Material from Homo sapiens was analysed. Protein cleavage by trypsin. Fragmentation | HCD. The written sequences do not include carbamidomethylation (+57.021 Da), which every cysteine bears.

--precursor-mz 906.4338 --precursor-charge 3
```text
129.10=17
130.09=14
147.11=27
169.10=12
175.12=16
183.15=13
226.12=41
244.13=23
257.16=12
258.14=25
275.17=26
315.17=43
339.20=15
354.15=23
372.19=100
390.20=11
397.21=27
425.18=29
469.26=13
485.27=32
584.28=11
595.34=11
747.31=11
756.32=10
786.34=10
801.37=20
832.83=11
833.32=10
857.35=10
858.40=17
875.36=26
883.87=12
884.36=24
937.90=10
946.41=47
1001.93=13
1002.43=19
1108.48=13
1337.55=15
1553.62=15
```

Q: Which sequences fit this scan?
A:
1. [+43.0058]-TVAGIIVEPIQSEGGDNHASDDFFR (confidence 0.99)

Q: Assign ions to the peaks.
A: y1 (175.12) | b2-H2O (226.12) | b2 (244.13) | b3 (315.17) | int. PIQ (339.20) | b4 (372.19) | y3 (469.26) | b5 (485.27) | y4 (584.28) | y6 (786.34) | y15-NH3^2 (832.83) | y17-NH3^2 (937.90) | y17^2 (946.41) | y18-H2O^2 (1001.93) | y18-NH3^2 (1002.43) | y9 (1108.48) | y12 (1337.55) | y14 (1553.62)

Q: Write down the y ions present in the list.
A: y1, y3, y4, y6, y9, y12, y14 and y17.

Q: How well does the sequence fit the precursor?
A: Calculated m/z 906.4316 implies an error of +2.5 ppm.

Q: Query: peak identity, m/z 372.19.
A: The ion b4 gives the peak at m/z 372.19; it corresponds to the first 4 residues (TVAG), charge 1+.